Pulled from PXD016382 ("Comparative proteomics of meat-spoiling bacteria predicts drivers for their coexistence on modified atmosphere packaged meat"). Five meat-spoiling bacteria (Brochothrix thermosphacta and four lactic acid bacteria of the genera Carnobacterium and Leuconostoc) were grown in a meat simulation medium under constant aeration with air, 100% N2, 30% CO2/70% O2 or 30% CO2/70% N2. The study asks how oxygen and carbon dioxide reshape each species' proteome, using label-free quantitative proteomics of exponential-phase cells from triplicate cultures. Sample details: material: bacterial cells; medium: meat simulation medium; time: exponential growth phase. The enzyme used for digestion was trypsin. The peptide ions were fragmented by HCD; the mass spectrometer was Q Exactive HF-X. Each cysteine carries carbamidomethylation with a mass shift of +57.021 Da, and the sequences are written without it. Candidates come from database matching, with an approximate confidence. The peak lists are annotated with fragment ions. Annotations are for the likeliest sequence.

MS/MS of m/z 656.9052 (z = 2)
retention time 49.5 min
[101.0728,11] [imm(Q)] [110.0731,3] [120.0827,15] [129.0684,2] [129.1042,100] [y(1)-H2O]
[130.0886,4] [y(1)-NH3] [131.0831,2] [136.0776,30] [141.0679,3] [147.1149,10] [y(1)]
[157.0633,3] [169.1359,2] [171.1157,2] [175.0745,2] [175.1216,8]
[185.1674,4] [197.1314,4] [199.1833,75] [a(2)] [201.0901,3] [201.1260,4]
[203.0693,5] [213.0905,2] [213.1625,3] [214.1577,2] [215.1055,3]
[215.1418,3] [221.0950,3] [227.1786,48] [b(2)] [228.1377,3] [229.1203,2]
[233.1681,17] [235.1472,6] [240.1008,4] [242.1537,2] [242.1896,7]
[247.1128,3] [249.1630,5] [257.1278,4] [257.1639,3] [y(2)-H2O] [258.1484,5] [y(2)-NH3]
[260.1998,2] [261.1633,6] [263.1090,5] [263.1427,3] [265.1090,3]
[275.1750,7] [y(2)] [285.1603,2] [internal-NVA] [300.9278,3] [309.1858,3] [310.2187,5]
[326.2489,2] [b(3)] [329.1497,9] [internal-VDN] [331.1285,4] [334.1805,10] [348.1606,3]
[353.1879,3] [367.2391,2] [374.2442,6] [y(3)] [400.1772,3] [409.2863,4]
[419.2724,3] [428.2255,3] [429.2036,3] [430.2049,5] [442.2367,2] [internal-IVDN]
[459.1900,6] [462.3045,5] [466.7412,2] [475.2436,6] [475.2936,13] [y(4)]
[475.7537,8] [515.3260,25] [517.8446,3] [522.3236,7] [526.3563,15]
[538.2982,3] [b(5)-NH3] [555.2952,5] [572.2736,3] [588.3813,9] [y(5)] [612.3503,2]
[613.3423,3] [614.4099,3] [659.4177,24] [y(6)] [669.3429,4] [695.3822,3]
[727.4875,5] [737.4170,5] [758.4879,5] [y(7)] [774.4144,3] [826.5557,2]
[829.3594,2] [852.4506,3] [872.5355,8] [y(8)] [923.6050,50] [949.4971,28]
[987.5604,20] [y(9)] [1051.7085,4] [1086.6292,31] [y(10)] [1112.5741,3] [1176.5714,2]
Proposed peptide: LIVDNVAITVQK (very high)
Mods: none; Theoretical neutral mass: 1311.7762 Da; Precursor error: +15.0 ppm; Intensity explained: 48%; Backbone bonds with an ion: 10 of 11; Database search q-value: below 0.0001
Another precursor seems to contribute: SDQQILGYIPDNTPIHR (3+, m/z 656.35): 175.1216 y(1) | 203.0693 b(2) | 331.1285 b(3) | 459.1900 b(4) | 522.3236 y(4) | 572.2736 b(5) | 737.4170 y(6) | 949.4971 y(8)